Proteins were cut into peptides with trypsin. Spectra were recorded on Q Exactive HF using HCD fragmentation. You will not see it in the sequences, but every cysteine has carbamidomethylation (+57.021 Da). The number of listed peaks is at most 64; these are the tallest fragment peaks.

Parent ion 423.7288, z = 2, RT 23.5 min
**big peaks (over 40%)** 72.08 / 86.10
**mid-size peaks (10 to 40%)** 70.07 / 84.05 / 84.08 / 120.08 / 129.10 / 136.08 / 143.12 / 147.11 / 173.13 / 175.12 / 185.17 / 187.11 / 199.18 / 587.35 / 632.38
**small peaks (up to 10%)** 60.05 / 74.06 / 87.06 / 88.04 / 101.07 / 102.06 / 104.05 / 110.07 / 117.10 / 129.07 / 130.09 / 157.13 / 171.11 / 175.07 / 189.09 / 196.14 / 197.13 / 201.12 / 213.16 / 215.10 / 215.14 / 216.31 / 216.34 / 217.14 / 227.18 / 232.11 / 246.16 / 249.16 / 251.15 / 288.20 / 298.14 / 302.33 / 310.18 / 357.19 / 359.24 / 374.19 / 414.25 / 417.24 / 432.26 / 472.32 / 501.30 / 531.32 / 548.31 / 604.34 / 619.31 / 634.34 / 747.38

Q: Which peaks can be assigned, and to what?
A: 86.10 [immonium L/I], 72.08 [immonium V], 175.12 [y1], 587.35 [y5], 747.38 [y6], 472.32 [y4], 88.04 [immonium D], 246.16 [y2], 359.24 [y3], 374.19 [y6^2], 232.11 [a2]

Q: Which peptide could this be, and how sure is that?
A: {"VCDILAR": "99%"}

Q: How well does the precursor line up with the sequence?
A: The calculated m/z comes out at 423.7287, for an error of +0.1 ppm.

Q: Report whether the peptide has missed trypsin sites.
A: Zero.

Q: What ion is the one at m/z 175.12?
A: The peak at m/z 175.12 comes from y1, that is, the last residue (R), charge 1+.